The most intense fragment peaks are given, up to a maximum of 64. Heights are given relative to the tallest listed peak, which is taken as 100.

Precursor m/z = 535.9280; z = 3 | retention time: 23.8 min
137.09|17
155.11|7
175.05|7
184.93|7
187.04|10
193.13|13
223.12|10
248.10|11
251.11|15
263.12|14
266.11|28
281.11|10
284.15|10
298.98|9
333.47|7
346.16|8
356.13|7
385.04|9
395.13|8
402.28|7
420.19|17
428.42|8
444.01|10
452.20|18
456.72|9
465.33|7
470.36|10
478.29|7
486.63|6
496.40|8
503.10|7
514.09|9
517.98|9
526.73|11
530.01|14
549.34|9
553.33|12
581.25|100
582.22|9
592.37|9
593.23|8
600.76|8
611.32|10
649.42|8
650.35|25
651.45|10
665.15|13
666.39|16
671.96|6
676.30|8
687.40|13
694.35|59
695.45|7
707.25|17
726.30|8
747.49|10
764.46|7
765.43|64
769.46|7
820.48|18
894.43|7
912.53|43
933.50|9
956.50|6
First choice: HQEGEIFDTEK[+8.0142]EK[+8.0142]
Match probability: 0.99
Modifications: a heavy SILAC label on K11 and a heavy SILAC label on K13; Monoisotopic mass: 1604.7653 Da; Error: -2.0 ppm; Cleavages seen: 11 of 12; Protein match: Large ribosomal subunit protein eL6 (RPL6, Q02878); Position in protein: 227-239; Measured neutral mass: 1604.762 Da
Ions assigned:
137.09|17 (y1-H2O)
155.11|7 (y1)
175.05|7 (?)
184.93|7 (?)
187.04|10 (?)
193.13|13 (?)
223.12|10 (?)
248.10|11 (b2-H2O)
251.11|15 (?)
263.12|14 (?)
266.11|28 (b2)
281.11|10 (?)
284.15|10 (y2)
298.98|9 (?)
333.47|7 (?)
346.16|8 (?)
356.13|7 (?)
385.04|9 (?)
395.13|8 (b3)
402.28|7 (y3-H2O)
420.19|17 (y3)
428.42|8 (?)
444.01|10 (?)
452.20|18 (b4)
456.72|9 (y7++)
465.33|7 (?)
470.36|10 (?)
478.29|7 (?)
486.63|6 (?)
496.40|8 (?)
503.10|7 (?)
514.09|9 (?)
517.98|9 (?)
526.73|11 (?)
530.01|14 (precursor-H2O+++)
549.34|9 (y4)
553.33|12 (?)
581.25|100 (b5)
582.22|9 (b5 isotope)
592.37|9 (?)
593.23|8 (?)
600.76|8 (?)
611.32|10 (?)
649.42|8 (?)
650.35|25 (y5)
651.45|10 (y5 isotope)
665.15|13 (?)
666.39|16 (?)
671.96|6 (?)
676.30|8 (b6-H2O)
687.40|13 (?)
694.35|59 (b6)
695.45|7 (b6 isotope)
707.25|17 (?)
726.30|8 (?)
747.49|10 (?)
764.46|7 (?)
765.43|64 (y6)
769.46|7 (?)
820.48|18 (?)
894.43|7 (y7-H2O)
912.53|43 (y7)
933.50|9 (?)
956.50|6 (b8)

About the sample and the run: The sample comes from Homo sapiens. The study maps the human mitochondrial TOM complex interactome and identifies TRABD as a new interactor. In this dataset, HEK293 cells were treated with TRABD siRNA or non-targeting siRNA, SILAC labelled, and lysates were mixed to measure the effect of TRABD knockdown on the cellular proteome, in four biological replicates with a label switch. The sample: strain: HEK293 Flp-In T-REx; material: whole cell lysate; medium: SILAC DMEM high glucose with 10% dialyzed FBS; time: 72 h after siRNA transfection; silac mix: TRABD siRNA versus non-targeting siRNA. The proteins had been digested by trypsin. Run on Orbitrap Ascend, fragmented with HCD. Expect fragment mass errors of up to 0.5 m/z.